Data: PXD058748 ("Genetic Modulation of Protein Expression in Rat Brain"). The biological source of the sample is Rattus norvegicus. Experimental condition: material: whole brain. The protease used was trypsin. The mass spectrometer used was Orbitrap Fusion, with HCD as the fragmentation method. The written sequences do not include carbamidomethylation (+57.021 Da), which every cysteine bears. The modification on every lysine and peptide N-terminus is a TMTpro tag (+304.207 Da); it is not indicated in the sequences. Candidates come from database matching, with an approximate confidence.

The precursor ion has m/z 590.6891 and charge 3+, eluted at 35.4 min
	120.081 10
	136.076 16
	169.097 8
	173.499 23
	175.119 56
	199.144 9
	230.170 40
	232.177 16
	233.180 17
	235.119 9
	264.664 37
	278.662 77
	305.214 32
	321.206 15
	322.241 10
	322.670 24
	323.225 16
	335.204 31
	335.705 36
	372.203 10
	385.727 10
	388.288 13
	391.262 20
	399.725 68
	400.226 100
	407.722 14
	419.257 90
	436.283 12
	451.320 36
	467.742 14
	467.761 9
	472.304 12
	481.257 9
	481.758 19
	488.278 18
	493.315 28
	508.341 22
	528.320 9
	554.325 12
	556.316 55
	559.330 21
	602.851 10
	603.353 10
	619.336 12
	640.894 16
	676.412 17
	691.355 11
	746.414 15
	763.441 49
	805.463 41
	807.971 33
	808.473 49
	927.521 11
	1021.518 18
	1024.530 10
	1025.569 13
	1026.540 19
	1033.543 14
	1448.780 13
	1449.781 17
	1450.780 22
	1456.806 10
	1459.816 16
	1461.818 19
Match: KITQSNAIMR, strong
Modified residues: only the fixed ones; Formula: C64[13C]14H138N18[15N]4O21S; Calculated monoisotopic mass: 1769.0479 Da; Mass error: -1.4 ppm; Share of listed intensity explained: 10%; Cleavages seen: 5 of 9; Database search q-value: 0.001; Residues whose order the peaks leave open: I2-Q4, S5-N6, I8-M9
Assignments: y1+ (175.119); whole tag (305.214); b6++ (640.894); b7++ (676.412); y6+ (691.355); y9+ (1033.543)